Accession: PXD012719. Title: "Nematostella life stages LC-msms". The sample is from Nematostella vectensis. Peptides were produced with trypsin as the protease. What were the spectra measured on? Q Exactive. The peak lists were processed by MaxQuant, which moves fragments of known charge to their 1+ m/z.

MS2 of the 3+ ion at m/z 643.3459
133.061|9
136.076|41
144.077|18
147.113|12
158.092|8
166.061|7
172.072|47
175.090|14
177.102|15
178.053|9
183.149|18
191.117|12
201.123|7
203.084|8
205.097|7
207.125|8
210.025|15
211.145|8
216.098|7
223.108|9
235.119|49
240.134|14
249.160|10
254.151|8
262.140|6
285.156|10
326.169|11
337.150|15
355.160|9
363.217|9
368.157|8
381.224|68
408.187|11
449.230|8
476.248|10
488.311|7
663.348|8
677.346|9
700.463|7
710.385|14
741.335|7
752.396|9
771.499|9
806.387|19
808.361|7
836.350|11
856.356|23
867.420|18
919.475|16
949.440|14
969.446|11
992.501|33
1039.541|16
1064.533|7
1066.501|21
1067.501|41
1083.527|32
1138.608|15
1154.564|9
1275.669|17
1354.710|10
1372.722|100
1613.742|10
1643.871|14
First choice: (+43.01)-QLSAIPHVDTITIDPHK
Reliability: 90%
PTMs: carbamylation on the N-terminus
Calculated mass: 1927.0163 Da
Precursor error: -0.2 ppm
Intensity explained: 38%
Bonds covered: 9 of 16
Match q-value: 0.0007
Precursor neutral mass: 1927.016 Da
Residues whose order the peaks leave open: S3-I5, D9-I11, T12-D14, P15-H16
Ions assigned: 147.113 (y1); 381.224 (y3); 191.117 (y3++); 710.385 (y6); 1039.541 (y9); 1138.608 (y10); 1275.669 (y11); 1372.722 (y12); 1643.871 (y15); 172.072 (b1); 285.156 (b2); 363.217 (y3-H2O); 1354.710 (y12-H2O); 355.160 (b3-NH3); 144.077 (a1); 326.169 (int IDP); 663.348 (int PHVDTI)